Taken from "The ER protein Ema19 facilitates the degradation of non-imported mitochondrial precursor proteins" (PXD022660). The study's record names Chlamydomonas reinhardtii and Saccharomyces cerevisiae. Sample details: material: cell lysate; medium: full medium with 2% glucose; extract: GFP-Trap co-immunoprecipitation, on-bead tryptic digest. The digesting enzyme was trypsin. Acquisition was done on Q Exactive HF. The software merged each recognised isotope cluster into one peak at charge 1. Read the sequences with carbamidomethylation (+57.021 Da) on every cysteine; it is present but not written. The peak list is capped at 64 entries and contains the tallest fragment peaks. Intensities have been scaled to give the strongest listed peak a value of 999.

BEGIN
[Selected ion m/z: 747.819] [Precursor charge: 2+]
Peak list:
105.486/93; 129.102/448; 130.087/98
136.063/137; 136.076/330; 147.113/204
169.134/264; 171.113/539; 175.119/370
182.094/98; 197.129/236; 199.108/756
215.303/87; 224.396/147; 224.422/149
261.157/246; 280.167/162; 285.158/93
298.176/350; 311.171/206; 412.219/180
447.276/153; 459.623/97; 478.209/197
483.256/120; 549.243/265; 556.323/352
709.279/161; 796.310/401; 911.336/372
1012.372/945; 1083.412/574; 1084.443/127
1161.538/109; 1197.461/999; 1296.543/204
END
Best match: TPVNATDSCAGCNK
Probability: 99%
PTMs: only the fixed ones
Elemental formula: C57H95N19O24S2
Bonds covered: 11 of 13
Neutral mass: 1493.623 Da
Order taken from the database: T1-P2, G11-C12
Peak assignments: 1197.461 is y_11 | 1012.372 is y_9 | 199.108 is b_2 | 1083.412 is y_10 | 171.113 is a_2 | 129.102 is y_1-18 | 796.310 is y_7 | 911.336 is y_8 | 298.176 is b_3 | 549.243 is y_5 | 169.134 is internal PV-28 | 261.157 is y_2 | 197.129 is internal PV | 311.171 is internal PVN | 147.113 is y_1 | 1296.543 is y_12 | 478.209 is y_4 | 412.219 is b_4 | 280.167 is b_3-18 | 709.279 is y_6 | 483.256 is b_5 | 130.087 is y_1-17 | 285.158 is internal VNA